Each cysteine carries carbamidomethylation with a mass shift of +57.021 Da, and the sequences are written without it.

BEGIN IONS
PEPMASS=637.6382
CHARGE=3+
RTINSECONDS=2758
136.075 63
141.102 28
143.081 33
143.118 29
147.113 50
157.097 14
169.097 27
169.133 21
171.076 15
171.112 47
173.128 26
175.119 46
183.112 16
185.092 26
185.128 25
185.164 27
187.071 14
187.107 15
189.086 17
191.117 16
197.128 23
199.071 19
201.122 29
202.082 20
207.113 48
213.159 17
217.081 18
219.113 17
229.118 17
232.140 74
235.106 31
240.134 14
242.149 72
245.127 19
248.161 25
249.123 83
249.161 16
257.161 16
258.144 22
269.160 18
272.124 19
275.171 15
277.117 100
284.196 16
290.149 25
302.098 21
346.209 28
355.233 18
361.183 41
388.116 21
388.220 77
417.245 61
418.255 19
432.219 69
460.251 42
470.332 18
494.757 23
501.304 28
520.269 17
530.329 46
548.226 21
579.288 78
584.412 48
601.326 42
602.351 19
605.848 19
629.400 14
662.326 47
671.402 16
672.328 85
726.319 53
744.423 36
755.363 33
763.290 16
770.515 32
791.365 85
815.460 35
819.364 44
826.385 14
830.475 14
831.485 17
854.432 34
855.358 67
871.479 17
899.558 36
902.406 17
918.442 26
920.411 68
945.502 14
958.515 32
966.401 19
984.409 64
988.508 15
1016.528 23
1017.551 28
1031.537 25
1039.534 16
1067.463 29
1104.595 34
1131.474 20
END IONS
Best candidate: AYTTGDGDVSEADVIAAQK
Match confidence: 0.99
Mods: none; Monoisotopic mass: 1909.8905 Da; Intensity explained: 16%
Annotated peaks:
ion	m/z
imm(Y)	136.08
y_4	417.25
y_1	147.11
a_2	207.11
y_5	530.33
y_7	744.42
y_8	815.46
b_2	235.11
y_3	346.21
y_10	1031.54
y_2-NH3	258.14
b_8-H2O	763.29
y_2-H2O	257.16
y_2	275.17
y_6	629.40
Apparently also in the isolation window: AAFEEM(ox)FAEGR [z=2] - b_2 143.08, y_1 175.12, y_2 232.14, b_3 290.15, y_3 361.18, y_4 432.22, y_5 579.29, y_6 726.32, y_8 984.41, y_9 1131.47

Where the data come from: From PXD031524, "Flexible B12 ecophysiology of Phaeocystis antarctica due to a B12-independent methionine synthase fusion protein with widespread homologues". Material from Phaeocystis antarctica was analysed. Cleaved with trypsin. The measurements were made on Q Exactive.